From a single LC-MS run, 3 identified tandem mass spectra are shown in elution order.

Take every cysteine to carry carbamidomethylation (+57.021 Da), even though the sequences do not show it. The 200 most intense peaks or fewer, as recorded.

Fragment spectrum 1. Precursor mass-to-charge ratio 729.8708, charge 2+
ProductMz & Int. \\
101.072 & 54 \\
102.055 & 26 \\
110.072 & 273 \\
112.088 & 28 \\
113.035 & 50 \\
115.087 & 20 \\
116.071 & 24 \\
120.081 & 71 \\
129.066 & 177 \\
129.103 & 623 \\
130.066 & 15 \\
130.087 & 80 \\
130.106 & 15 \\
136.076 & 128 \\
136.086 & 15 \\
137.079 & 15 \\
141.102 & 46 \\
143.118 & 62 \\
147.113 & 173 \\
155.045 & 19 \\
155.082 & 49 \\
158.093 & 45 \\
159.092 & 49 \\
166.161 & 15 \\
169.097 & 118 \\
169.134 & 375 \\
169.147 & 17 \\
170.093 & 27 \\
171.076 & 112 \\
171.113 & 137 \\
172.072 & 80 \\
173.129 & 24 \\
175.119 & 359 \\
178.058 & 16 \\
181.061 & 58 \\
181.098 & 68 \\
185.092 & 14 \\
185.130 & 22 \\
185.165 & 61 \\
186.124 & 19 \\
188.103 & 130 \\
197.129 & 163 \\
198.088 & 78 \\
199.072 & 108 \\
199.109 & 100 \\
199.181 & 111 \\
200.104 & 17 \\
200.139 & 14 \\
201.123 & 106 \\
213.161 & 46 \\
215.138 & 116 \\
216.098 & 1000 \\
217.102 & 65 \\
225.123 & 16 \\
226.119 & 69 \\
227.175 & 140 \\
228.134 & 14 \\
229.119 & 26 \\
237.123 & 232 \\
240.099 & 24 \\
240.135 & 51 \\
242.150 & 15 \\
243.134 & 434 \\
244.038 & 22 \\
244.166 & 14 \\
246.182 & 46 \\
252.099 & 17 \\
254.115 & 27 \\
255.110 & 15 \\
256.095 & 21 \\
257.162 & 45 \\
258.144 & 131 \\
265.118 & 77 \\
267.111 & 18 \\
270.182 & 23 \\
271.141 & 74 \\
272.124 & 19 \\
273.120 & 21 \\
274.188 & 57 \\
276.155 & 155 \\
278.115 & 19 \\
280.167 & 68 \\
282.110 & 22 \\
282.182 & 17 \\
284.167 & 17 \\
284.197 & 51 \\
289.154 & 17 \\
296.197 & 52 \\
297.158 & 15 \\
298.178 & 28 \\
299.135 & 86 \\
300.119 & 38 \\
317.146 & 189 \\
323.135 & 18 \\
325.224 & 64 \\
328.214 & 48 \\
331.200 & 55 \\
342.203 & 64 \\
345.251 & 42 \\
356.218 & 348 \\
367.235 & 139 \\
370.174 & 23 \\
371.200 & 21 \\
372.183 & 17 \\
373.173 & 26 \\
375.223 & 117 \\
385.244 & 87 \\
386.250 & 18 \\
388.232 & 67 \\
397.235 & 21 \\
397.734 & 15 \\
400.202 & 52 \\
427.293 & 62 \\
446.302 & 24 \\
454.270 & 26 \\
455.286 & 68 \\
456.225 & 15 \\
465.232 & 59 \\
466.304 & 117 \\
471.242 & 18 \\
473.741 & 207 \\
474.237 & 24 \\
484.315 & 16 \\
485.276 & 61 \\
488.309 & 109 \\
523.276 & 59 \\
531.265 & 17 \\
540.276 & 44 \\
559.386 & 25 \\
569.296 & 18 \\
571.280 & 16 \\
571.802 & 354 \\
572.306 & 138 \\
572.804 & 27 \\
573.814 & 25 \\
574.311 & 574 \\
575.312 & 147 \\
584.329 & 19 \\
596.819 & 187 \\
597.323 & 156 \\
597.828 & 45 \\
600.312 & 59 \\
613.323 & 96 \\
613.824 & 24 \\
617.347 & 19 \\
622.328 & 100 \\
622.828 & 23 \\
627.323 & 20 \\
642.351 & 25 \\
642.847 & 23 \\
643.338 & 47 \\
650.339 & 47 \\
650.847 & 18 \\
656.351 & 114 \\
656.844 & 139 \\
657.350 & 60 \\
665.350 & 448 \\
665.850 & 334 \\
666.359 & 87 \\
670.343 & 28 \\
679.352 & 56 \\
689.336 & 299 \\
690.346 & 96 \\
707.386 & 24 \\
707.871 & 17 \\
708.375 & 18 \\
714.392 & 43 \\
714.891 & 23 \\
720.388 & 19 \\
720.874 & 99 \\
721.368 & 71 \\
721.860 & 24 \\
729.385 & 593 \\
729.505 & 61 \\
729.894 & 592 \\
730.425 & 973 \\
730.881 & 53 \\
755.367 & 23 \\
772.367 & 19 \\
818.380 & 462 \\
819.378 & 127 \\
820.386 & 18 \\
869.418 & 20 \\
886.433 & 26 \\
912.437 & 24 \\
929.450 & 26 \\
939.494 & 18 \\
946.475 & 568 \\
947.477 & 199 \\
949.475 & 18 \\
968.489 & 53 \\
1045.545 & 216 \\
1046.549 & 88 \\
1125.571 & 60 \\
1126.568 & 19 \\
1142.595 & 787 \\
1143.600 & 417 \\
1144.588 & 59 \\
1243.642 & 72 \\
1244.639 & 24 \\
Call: TNTPVKEDWNVR - 99%
Formula: C63H99N19O21
Bond coverage: 11 of 11
Order not shown by the fragments: none
Peak labels:
  102.055 immonium E
  112.088 immonium R-NH3
  158.093 y1-NH3
  159.092 immonium W
  169.134 PV-CO internal
  171.113 TP-CO internal
  175.119 y1
  181.098 TP-H2O internal
  188.103 a2
  197.129 PV internal
  198.088 b2-H2O
  199.072 b2-NH3
  199.109 TP internal
  216.098 b2
  217.102 b2 13C
  240.135 KE-H2O internal
  257.162 y2-NH3
  258.144 KE internal
  274.188 y2
  280.167 TPV-H2O internal
  289.154 a3
  298.178 TPV internal
  299.135 b3-H2O
  300.119 b3-NH3
  317.146 b3
  325.224 PVK internal
  371.200 y3-NH3
  373.173 KED internal
  388.232 y3
  454.270 PVKE internal
  465.232 y7-NH3++
  473.741 y7++
  523.276 y8++
  569.296 PVKED internal
  571.802 y9++
  572.306 y9++ 13C
  572.804 y9++ 13C2
  574.311 y4
  575.312 y4 13C
  613.323 y10-H2O++
  613.824 y10-H2O++ 13C
  622.328 y10++
  622.828 y10++ 13C
  670.343 y11-H2O++
  679.352 y11++
  689.336 y5
  818.380 y6
  819.378 y6 13C
  820.386 y6 13C2
  929.450 y7-NH3
  946.475 y7
  947.477 y7 13C
  1045.545 y8
  1046.549 y8 13C
  1125.571 y9-NH3
  1126.568 y9-NH3 13C
  1142.595 y9
  1143.600 y9 13C
  1243.642 y10
  1244.639 y10 13C

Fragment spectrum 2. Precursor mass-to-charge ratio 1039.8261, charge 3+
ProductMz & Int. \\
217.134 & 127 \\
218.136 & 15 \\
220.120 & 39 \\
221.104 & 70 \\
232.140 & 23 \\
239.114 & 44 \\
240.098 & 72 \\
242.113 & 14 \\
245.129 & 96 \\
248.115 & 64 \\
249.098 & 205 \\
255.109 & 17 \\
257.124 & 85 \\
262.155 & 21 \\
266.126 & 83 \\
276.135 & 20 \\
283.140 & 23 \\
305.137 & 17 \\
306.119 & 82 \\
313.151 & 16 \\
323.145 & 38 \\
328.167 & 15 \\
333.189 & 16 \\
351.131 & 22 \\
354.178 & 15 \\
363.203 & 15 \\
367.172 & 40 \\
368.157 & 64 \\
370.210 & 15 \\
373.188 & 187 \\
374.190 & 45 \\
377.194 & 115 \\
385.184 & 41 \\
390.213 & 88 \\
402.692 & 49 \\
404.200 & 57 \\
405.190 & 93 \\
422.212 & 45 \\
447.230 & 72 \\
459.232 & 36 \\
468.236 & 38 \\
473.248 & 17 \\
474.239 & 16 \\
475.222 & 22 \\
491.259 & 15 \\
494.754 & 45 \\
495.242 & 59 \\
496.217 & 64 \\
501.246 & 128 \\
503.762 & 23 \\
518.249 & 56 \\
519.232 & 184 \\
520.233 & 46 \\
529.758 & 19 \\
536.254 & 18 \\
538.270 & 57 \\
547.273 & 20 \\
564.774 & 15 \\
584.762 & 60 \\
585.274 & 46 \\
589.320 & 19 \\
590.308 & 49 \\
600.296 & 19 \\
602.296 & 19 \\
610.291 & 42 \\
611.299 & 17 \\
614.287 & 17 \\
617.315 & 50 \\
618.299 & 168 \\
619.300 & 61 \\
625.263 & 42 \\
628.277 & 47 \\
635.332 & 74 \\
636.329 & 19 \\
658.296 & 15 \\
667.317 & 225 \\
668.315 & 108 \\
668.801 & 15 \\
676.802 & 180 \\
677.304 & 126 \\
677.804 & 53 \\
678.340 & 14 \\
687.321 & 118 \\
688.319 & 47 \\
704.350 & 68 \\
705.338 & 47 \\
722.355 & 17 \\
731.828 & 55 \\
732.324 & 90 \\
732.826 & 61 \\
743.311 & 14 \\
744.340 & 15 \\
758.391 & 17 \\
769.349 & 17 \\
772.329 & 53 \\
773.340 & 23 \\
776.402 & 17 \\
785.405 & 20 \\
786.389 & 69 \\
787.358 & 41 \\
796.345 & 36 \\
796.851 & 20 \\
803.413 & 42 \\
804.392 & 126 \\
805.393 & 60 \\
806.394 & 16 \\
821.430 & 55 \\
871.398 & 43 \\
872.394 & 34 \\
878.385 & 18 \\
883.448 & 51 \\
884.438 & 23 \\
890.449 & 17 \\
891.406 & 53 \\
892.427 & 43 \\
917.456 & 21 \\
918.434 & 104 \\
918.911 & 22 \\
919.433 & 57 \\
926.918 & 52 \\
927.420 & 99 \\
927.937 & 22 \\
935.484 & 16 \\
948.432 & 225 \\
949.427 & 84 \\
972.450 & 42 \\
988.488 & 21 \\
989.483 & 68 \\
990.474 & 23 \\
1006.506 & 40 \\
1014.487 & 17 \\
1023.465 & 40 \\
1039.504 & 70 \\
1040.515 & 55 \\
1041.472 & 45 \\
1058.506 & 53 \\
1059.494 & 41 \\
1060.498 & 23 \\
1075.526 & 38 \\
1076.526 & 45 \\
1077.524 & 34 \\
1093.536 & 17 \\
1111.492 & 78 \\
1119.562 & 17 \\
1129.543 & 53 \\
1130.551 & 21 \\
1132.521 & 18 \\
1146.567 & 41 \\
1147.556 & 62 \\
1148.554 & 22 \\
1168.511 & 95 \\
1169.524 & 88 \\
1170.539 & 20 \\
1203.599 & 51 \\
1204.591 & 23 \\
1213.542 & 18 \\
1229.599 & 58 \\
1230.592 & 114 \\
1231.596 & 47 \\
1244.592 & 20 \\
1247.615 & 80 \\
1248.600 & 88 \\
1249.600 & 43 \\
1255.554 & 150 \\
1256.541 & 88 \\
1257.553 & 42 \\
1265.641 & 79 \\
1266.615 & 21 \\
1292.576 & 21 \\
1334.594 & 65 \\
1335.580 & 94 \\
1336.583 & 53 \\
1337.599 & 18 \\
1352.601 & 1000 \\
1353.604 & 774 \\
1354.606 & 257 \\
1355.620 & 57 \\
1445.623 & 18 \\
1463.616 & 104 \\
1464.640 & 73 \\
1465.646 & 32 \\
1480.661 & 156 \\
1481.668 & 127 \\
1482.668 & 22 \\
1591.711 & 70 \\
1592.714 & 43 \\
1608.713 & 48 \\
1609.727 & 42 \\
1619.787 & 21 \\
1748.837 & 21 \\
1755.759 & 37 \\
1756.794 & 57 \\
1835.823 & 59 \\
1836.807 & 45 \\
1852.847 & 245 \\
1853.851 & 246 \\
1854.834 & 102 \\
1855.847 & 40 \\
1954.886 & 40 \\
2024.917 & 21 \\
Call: QHGVNVSVNASATPFQQPSGYGSHGYNTGR - 99%
Formula: C133H197N43O45
Bond coverage: 26 of 29
Order not shown by the fragments: Q1-H2, A12-T13, G29-R30
Peak labels:
  217.134 PF-CO internal
  218.136 PF-CO internal 13C
  232.140 y2
  242.113 PSG internal
  245.129 PF internal
  248.115 b2-H2O
  249.098 b2-NH3
  257.124 QQ internal
  266.126 b2
  276.135 FQ internal
  305.137 b3-H2O
  306.119 b3-NH3
  313.151 QPS internal
  323.145 b3
  333.189 y3
  354.178 QQP internal
  370.210 GVNV internal
  373.188 PFQ internal
  374.190 PFQ internal 13C
  402.692 y7++
  404.200 b4-H2O
  405.190 b4-NH3
  422.212 b4
  447.230 y4
  459.232 b9-H2O++
  468.236 b9++
  474.239 TPFQ internal
  494.754 b10-H2O++
  495.242 b10-NH3++
  501.246 PFQQ internal
  503.762 b10++
  518.249 b5-H2O
  519.232 b5-NH3
  520.233 b5-NH3 13C
  536.254 b5
  538.270 b11-H2O++
  547.273 b11++
  584.762 y11++
  610.291 y5
  611.299 y5 13C
  617.315 b6-H2O
  618.299 b6-NH3
  619.300 b6-NH3 13C
  628.277 y12++
  635.332 b6
  667.317 y6
  668.315 y6 13C
  676.802 y13++
  677.304 y13++ 13C
  677.804 y13++ 13C2
  704.350 b7-H2O
  705.338 b7-NH3
  722.355 b7
  731.828 y14-H2O++
  732.324 y14-NH3++
  732.826 y14-NH3++ 13C
  787.358 y7-NH3
  796.345 y15-NH3++
  796.851 y15-NH3++ 13C
  803.413 b8-H2O
  804.392 b8-NH3
  805.393 b8-NH3 13C
  806.394 b8-NH3 13C2
  821.430 b8
  878.385 y16++
  883.448 b17++
  891.406 y8
  917.456 b9-H2O
  918.434 b9-NH3
  919.433 b9-NH3 13C
  926.918 y17++
  927.420 y17++ 13C
  935.484 b9
  948.432 y9
  949.427 y9 13C
  988.488 b10-H2O
  989.483 b10-NH3
  1006.506 b10
  1075.526 b11-H2O
  1076.526 b11-NH3
  1077.524 b11-NH3 13C
  1093.536 b11
  1111.492 y10
  1146.567 b12-H2O
  1147.556 b12-NH3
  1148.554 b12-NH3 13C
  1168.511 y11
  1169.524 y11 13C
  1247.615 b13-H2O
  1248.600 b13-NH3
  1249.600 b13-NH3 13C
  1255.554 y12
  1265.641 b13
  1334.594 y13-H2O
  1335.580 y13-NH3
  1336.583 y13-NH3 13C
  1352.601 y13
  1353.604 y13 13C
  1354.606 y13 13C2
  1355.620 y13 13C3
  1463.616 y14-NH3
  1480.661 y14
  1481.668 y14 13C
  1482.668 y14 13C2
  1591.711 y15-NH3
  1592.714 y15-NH3 13C
  1608.713 y15
  1609.727 y15 13C
  1619.787 b16-H2O
  1748.837 b17-NH3
  1755.759 y16
  1835.823 y17-NH3
  1852.847 y17
  1853.851 y17 13C
  2024.917 y19

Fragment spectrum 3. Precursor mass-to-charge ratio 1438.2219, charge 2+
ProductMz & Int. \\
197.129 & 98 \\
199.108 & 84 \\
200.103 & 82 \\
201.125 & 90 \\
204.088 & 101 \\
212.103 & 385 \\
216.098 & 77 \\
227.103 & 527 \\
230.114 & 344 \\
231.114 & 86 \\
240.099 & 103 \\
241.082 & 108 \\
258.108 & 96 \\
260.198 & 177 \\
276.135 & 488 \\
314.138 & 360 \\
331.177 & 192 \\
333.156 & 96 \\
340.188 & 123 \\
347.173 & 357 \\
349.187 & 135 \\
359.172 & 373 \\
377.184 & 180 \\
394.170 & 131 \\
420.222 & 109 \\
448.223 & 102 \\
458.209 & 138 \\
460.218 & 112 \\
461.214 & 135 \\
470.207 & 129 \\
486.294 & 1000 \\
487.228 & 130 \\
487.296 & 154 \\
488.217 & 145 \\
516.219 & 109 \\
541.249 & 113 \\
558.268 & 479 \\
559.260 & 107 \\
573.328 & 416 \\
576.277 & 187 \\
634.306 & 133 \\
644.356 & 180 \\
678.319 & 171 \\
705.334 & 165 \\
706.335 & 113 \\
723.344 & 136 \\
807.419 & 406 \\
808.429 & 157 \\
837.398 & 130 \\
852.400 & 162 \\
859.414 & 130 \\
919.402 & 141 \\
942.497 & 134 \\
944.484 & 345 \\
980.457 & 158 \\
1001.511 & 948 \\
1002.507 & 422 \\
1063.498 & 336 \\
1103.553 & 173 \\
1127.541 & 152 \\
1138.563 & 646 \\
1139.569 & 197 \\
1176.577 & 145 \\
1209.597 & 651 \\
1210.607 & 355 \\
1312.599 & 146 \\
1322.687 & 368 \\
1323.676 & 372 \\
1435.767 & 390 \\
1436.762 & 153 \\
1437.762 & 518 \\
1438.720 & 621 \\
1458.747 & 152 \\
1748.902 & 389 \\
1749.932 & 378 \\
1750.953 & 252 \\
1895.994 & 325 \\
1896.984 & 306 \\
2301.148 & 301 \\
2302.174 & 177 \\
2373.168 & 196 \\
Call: AGTFQAFEQFGQQLLAHGHYASPEIK - 99%
Formula: C132H191N35O38
Bond coverage: 19 of 25
Order not shown by the fragments: A1-T3, Q5-A6, G11-Q12, P23-E24, I25-K26
Peak labels:
  199.108 PE-CO internal
  200.103 QA internal
  212.103 b3-H2O
  227.103 PE internal
  230.114 b3
  240.099 EQ-H2O internal
  258.108 EQ internal
  260.198 y2
  276.135 FQ internal
  314.138 SPE internal
  333.156 QFG internal
  340.188 PEI internal
  347.173 FQA internal
  349.187 a4
  359.172 b4-H2O
  377.184 b4
  448.223 TFQA internal
  461.214 QFGQ internal
  486.294 y4
  487.228 b5-H2O
  487.296 y4 13C
  488.217 b5-NH3
  558.268 b6-H2O
  559.260 b6-NH3
  573.328 y5
  576.277 b6
  644.356 y6
  705.334 b7-H2O
  706.335 b7-H2O 13C
  723.344 b7
  807.419 y7
  808.429 y7 13C
  852.400 b8
  944.484 y8
  980.457 b9
  1001.511 y9
  1002.507 y9 13C
  1138.563 y10
  1139.569 y10 13C
  1209.597 y11
  1210.607 y11 13C
  1312.599 b12
  1322.687 y12
  1323.676 y23++
  1435.767 y13
  1436.762 y13 13C
  1748.902 y16
  1895.994 y17
  1896.984 y17 13C

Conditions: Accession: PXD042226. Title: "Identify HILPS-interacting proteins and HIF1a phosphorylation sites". The sample derives from Homo sapiens. The sample: material: in vitro kinase reaction (recombinant GST-HIF1a); treatment: kinase: PLK1 T210D (active). The protease used was trypsin. Spectra were recorded on Q Exactive using HCD fragmentation.